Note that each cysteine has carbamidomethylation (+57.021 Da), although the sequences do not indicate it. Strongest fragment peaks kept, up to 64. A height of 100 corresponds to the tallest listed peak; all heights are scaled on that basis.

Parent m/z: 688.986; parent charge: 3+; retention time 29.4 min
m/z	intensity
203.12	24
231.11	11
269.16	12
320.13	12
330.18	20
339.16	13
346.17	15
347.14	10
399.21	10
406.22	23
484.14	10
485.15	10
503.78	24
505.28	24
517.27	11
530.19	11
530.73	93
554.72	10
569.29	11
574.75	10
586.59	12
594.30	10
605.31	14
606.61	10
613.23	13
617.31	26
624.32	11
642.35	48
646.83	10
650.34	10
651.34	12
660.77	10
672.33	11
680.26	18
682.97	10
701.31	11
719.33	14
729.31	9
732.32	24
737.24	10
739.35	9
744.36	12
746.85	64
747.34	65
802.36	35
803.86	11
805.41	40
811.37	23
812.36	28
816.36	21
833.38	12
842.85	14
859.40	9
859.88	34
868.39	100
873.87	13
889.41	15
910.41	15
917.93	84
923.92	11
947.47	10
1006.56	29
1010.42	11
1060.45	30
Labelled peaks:
b2 231.11
y2 269.16
b3 330.18
y3 406.22
y4 505.28
y11++ 617.31
y5 642.35
y14++ 746.85
y14++ isotope 747.34
y15-H2O++ 802.36
y6 805.41
y15++ 811.37
y16-NH3++ 859.88
y16++ 868.39
y17++ 917.93
Best candidate: MVVNEGSDGGQSVYHVHLH
How sure: confident
Other contenders: -
Modifications: none
Elemental formula: C88H133N27O29S
Explained intensity: 45%
Backbone bonds with an ion: 10 of 18
Protein: Adenosine 5'-monophosphoramidase HINT1 (HINT1, P49773)
Protein positions: 96-114
Observed mass: 2063.936 Da
Order not shown by the fragments: M1-V2, G6-D8, G9-V13, L18-H19

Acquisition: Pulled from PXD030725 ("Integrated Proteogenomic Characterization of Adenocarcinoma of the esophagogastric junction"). Source organism: Homo sapiens. Sample details: material: esophagogastric junction tissue. Protease for the digest: trypsin. Measured on autoflex.